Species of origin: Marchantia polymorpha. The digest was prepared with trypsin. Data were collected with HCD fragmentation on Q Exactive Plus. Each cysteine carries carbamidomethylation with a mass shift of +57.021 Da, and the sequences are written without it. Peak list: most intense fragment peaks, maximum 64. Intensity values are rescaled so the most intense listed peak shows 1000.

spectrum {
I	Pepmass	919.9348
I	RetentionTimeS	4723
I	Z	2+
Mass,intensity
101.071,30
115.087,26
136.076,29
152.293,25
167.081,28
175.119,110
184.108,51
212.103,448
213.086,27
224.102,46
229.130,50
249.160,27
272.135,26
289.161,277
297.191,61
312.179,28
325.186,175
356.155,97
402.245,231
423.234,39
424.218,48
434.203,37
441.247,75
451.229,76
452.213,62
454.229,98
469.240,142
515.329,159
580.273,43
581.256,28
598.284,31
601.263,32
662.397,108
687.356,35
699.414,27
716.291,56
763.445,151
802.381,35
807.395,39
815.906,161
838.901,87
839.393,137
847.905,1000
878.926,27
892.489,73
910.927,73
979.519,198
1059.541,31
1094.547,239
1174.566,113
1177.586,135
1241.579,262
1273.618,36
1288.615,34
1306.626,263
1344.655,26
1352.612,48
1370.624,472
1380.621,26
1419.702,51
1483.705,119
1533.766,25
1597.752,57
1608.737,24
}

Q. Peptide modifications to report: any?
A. Yes (oxidation on M7).

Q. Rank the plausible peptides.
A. GSPNIEM(ox)DSETFLINR (prob. 0.99)

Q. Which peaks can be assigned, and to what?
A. y1 175.119; int(PN-CO) 184.108; int(PN) 212.103; b3-H2O 224.102; y2-NH3 272.135; y2 289.161; int(PNI) 325.186; b4 356.155; y3 402.245; a5 441.247; b5-H2O 451.229; b5-NH3 452.213; int(PNIE) 454.229; b5 469.240; y4 515.329; b6-H2O 580.273; b6-NH3 581.256; b6 598.284; int(PNIEM(ox)) 601.263; y5 662.397; int(PNIEM(ox)D) 716.291; y6 763.445; y14-CH4SO^2 815.906; y14-H2O^2 838.901; y14-NH3^2 839.393; y14^2 847.905; y7 892.489; parent-H2O^2 910.927; y8 979.519; y9 1094.547; y10-CH4SO 1177.586; y10 1241.579; y11-CH4SO 1306.626; y11-H2O 1352.612; y11 1370.624; y12-CH4SO 1419.702; y12 1483.705; y13 1597.752

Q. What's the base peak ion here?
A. For m/z 847.905, the assignment is y14^2: the last 14 residues (PNIEMDSETFLINR), charge 2+.

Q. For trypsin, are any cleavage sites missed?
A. Missed cleavages: none.

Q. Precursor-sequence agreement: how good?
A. m/z (calc) = 919.9331; error = +1.9 ppm.

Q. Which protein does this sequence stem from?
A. phosphoenolpyruvate carboxykinase (ATP) (AXG93_2351s1120, A0A176W4S7), residues 379 to 394; number of other genes with the same peptide: 1.